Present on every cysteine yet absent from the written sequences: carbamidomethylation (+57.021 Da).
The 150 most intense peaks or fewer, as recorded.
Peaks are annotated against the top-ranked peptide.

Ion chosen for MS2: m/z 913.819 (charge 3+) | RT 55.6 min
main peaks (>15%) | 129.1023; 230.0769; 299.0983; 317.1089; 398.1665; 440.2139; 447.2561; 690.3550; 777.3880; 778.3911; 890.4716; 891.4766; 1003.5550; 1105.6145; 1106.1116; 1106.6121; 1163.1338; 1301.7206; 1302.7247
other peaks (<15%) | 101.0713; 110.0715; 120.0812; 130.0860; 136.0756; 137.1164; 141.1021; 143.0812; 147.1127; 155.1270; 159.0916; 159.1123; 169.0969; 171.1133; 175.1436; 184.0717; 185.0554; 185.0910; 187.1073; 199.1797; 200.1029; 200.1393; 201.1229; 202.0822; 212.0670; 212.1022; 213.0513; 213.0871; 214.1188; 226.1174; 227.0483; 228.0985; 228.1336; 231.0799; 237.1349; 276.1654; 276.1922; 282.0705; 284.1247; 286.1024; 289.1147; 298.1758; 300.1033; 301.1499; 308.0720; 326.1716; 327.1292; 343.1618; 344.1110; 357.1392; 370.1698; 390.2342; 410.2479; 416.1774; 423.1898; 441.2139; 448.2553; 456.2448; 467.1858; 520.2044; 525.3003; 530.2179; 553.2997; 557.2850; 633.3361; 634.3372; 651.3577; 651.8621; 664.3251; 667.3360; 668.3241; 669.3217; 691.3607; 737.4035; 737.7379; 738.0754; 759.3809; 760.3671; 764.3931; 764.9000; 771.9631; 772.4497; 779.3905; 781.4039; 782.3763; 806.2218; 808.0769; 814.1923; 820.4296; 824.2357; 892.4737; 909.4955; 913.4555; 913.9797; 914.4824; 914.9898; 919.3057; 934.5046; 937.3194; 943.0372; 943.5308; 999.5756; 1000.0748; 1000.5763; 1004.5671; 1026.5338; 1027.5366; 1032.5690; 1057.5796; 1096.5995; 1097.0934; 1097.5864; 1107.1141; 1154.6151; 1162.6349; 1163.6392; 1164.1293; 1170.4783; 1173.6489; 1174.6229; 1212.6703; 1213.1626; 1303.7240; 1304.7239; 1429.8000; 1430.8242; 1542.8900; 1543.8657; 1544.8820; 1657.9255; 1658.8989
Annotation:
147.11	y1
664.33	y5
820.43	y6
1032.57	y8
1301.72	y11
651.36	y11++
1429.80	y12
1542.89	y13
771.96	y13++
1657.93	y14
943.04	y16++
999.58	y17++
1105.61	y19++
1162.63	y20++
230.08	b2
317.11	b3
416.18	b4
530.22	b5
129.10	y1-H2O
130.09	y1-NH3
934.50	y16-NH3++
1096.60	y19-H2O++
212.07	b2-H2O
213.05	b2-NH3
299.10	b3-H2O
398.17	b4-H2O
759.38	b14-H2O++
202.08	a2
289.11	a3
301.15	int SVN
326.17	int PDI
327.13	int NPD
343.16	int DIN
440.21	int NPDI
456.24	int DINI
553.30	int PDINI
668.32	int PDINID
101.07	Imm-Q
136.08	Imm-Y
231.08	b2 iso1
300.10	b3-H2O iso1
441.21	int NPDI iso1
651.86	y11++ iso1
669.32	int PDINID iso1
943.53	y16++ iso1
1000.07	y17++ iso1
1000.58	y17++ iso2
1097.09	y19-H2O++ iso1
1097.59	y19-H2O++ iso2
1106.11	y19++ iso1
1106.61	y19++ iso2
1107.11	y19++ iso3
1163.13	y20++ iso1
1163.64	y20++ iso2
1302.72	y11 iso1
1303.72	y11 iso2
1304.72	y11 iso3
Top hit: NDSVNPDINIDLKPTAVLRPYQEK, 99%
Formula: C120H195N33O40
Calculated monoisotopic mass: 2738.4239 Da
Explained intensity: 49%
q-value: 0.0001
Species: Homo sapiens
Precursor neutral mass: 2738.435 Da

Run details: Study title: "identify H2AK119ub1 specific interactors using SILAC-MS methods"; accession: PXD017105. The material is from Homo sapiens. Experimental condition: strain: HEK293T; material: nuclear extract pull-down; extract: mononucleosome pull-down, in-gel digest; bait: H2AK119ub1 mononucleosome and unmodified H2A mononucleosome mixed. Protease used: trypsin. The mass spectrometer used was Q Exactive, with HCD as the fragmentation method.